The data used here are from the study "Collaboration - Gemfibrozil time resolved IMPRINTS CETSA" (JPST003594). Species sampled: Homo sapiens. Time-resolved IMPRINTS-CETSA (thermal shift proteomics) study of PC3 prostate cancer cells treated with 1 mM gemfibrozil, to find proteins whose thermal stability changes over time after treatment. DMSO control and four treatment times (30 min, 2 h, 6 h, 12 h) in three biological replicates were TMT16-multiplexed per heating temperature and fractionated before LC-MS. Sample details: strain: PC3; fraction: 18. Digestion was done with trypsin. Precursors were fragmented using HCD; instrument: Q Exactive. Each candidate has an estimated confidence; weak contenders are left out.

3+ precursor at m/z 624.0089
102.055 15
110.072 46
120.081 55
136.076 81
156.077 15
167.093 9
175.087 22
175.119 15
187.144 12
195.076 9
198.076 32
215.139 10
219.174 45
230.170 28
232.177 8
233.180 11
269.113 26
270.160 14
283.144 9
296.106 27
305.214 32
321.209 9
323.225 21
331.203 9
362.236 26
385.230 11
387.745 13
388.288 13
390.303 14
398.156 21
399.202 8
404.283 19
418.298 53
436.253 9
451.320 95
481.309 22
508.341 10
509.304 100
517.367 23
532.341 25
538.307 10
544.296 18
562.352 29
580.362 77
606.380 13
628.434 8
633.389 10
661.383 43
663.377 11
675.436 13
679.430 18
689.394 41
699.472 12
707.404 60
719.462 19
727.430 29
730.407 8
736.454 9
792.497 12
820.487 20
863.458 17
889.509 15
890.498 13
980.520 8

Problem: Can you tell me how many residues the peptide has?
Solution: The peptide is 10 residues long.

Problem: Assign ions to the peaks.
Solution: b2 (509.304); y1 (451.320); Y immonium (136.076); y2 (580.362); b4 (707.404); F immonium (120.081); b4-H2O (689.394); cleaved tag (305.214); y2-H2O (562.352); y3 (727.430); b1 (362.236); a2 (481.309); b5 (820.487); E immonium (102.055); y4 (890.498); a5 (792.497); int. TI-CO (187.144); int. TI (215.139); b6 (980.520)

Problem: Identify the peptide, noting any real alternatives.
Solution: (+304.21)-GFPTIC(+57.02)YFEK(+304.21), probability 99%